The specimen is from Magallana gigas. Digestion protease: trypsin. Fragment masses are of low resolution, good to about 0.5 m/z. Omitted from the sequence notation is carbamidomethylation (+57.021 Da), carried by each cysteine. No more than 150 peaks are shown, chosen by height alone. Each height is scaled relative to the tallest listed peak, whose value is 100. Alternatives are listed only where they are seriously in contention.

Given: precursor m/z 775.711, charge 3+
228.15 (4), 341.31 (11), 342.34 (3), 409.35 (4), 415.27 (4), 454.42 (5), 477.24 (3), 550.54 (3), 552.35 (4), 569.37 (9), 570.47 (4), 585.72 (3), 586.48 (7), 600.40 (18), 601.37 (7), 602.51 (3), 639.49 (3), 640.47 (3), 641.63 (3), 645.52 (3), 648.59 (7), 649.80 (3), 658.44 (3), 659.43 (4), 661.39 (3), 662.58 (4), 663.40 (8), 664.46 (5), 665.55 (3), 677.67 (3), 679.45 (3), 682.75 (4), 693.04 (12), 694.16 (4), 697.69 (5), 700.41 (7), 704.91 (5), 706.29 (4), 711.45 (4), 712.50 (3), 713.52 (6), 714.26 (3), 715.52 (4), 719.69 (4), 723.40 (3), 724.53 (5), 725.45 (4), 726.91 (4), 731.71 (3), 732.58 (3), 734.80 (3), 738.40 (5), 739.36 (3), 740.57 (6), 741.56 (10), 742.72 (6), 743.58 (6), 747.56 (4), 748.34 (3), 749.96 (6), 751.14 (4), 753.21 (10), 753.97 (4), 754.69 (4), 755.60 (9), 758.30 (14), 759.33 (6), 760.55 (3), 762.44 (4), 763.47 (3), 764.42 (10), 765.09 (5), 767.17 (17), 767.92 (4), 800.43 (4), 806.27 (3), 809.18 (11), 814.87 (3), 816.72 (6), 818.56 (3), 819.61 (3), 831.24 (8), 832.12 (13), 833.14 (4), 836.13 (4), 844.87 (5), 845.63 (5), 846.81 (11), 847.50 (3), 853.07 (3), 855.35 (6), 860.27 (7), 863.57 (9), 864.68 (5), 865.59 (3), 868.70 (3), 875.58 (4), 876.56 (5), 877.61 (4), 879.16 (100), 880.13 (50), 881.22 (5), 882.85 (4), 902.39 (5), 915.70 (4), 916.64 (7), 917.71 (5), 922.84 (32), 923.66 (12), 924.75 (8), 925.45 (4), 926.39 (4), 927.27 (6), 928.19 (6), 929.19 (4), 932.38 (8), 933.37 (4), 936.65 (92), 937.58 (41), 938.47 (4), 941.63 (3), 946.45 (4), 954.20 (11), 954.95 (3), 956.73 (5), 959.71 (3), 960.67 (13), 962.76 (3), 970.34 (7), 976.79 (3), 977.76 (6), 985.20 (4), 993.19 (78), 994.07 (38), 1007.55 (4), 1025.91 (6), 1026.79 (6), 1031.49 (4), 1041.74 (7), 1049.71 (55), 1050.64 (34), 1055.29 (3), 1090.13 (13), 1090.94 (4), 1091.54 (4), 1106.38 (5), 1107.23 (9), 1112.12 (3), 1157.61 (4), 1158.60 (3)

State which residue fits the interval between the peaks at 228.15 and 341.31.
The gap amounts to 113.16; the matching residue is leucine or isoleucine (L/I) at residue mass 113.08.

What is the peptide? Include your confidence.
1) INLLDPCDFHALNSDPNLEK	firm, 99%

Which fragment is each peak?
228.15 → b2
341.31 → b3
569.37 → b5
570.47 → b5 M+1
600.40 → y5
601.37 → y5 M+1
693.04 → y12++
741.56 → y13-H2O++
863.57 → b15++
879.16 → y15++
936.65 → y16++
993.19 → y17++
1049.71 → y18++
1090.13 → b19++

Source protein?
Methionyl-tRNA formyltransferase, mitochondrial (CGI_10024589, K1RWE0), residues 116 to 135.